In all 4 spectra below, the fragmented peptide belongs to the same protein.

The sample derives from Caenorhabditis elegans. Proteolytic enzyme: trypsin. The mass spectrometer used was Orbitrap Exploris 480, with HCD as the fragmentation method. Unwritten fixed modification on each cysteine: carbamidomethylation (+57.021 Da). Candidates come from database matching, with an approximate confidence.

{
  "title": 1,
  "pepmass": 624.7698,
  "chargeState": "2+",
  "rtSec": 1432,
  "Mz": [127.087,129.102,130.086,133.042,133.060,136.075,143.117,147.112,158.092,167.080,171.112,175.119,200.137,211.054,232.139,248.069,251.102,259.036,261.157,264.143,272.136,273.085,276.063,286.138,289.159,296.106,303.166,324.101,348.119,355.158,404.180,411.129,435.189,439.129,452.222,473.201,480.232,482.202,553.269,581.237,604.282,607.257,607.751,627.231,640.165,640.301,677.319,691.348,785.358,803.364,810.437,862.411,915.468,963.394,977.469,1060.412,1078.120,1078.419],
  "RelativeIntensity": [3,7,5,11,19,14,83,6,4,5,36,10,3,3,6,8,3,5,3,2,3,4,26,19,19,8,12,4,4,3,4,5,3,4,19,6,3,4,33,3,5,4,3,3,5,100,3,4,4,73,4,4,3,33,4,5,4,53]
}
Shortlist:
1. GLDCYSTYGGR - 0.99
Labelled peaks:
mz,ion
175.119,y1
232.139,y2
289.159,y3
452.222,y4
553.269,y5
640.301,y6
803.364,y7
963.394,y8
482.202,y8++
1078.419,y9
171.112,b2
286.138,b3
158.092,y1-NH3
272.136,y3-NH3
785.358,y7-H2O
1060.412,y9-H2O
143.117,a2
248.069,internal DC-CO
251.102,internal YS
276.063,internal DC
296.106,internal CY-CO
324.101,internal CY
411.129,internal CYS
439.129,internal DCY
133.042,immonium C(cam)
136.075,immonium Y

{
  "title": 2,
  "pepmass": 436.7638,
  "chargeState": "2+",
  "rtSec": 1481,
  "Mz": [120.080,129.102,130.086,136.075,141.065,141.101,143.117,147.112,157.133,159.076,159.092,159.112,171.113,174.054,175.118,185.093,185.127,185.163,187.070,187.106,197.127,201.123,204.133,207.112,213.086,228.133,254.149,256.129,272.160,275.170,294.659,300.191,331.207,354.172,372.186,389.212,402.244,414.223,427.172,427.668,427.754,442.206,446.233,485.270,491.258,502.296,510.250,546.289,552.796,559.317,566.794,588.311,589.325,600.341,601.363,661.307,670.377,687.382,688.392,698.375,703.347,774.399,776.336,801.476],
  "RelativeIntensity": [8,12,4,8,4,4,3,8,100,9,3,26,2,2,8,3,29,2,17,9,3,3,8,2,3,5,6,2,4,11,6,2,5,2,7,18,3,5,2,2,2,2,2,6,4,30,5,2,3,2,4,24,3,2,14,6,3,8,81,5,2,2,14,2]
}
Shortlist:
1. ALSVINAGK - 0.99
Labelled peaks:
mz,ion
147.112,y1
204.133,y2
275.170,y3
389.212,y4
502.296,y5
601.363,y6
688.392,y7
801.476,y8
185.127,b2
272.160,b3
129.102,y1-H2O
130.086,y1-NH3
187.106,y2-NH3
372.186,y4-NH3
485.270,y5-NH3
254.149,b3-H2O
157.133,a2
427.754,p-H2O++
201.123,internal LS
228.133,internal IN
300.191,internal LSV

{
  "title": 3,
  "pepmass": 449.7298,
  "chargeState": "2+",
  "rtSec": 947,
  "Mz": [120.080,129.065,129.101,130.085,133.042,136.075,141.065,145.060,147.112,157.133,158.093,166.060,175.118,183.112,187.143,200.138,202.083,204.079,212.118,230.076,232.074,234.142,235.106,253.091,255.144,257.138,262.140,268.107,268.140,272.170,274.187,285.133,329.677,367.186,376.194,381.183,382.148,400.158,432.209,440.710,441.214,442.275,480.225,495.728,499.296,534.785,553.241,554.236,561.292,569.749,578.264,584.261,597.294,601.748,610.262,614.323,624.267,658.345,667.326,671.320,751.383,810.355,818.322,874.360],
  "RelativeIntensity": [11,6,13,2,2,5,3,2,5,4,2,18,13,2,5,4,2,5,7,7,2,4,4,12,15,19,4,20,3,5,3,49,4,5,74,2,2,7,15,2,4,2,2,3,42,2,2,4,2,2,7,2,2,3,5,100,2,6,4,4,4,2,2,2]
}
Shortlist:
1. FHDGGLPR - 0.99
Labelled peaks:
mz,ion
175.118,y1
272.170,y2
442.275,y4
499.296,y5
614.323,y6
751.383,y7
376.194,y7++
285.133,b2
400.158,b3
158.093,y1-NH3
255.144,y2-NH3
597.294,y6-NH3
367.186,y7-H2O++
382.148,b3-H2O
257.138,a2
441.214,p-NH3++
230.076,internal DGG
253.091,internal HD
120.080,immonium F

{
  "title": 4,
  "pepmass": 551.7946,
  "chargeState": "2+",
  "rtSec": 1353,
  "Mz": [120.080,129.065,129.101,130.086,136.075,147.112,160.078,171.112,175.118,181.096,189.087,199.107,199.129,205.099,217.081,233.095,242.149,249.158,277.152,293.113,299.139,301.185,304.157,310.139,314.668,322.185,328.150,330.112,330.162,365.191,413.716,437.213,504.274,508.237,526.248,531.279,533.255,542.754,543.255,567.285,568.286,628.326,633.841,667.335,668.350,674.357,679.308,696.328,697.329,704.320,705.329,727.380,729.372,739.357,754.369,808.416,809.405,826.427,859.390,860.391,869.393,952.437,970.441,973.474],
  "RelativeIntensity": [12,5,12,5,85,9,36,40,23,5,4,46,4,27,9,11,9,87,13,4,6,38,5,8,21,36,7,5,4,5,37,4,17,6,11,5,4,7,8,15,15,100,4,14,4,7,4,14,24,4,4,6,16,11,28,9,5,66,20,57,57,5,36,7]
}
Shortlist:
1. LYPTPTEPGK - 0.99
Labelled peaks:
mz,ion
147.112,y1
301.185,y3
531.279,y5
628.326,y6
314.668,y6++
729.372,y7
365.191,y7++
826.427,y8
413.716,y8++
277.152,b2
129.101,y1-H2O
130.086,y1-NH3
808.416,y8-H2O
809.405,y8-NH3
249.158,a2
171.112,internal PT-CO
181.096,internal PT-H2O
199.107,internal PT
310.139,internal PTE-H2O
328.150,internal PTE
526.248,internal PTPTE
136.075,immonium Y

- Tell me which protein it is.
  Argonaute protein wago-4 (wago-4, O62275).

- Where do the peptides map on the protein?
  LYPTPTEPGK (59-68), GLDCYSTYGGR (349-359), ALSVINAGK (630-638), FHDGGLPR (742-749).

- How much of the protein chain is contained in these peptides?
  38 of the 965 residues, or 4%.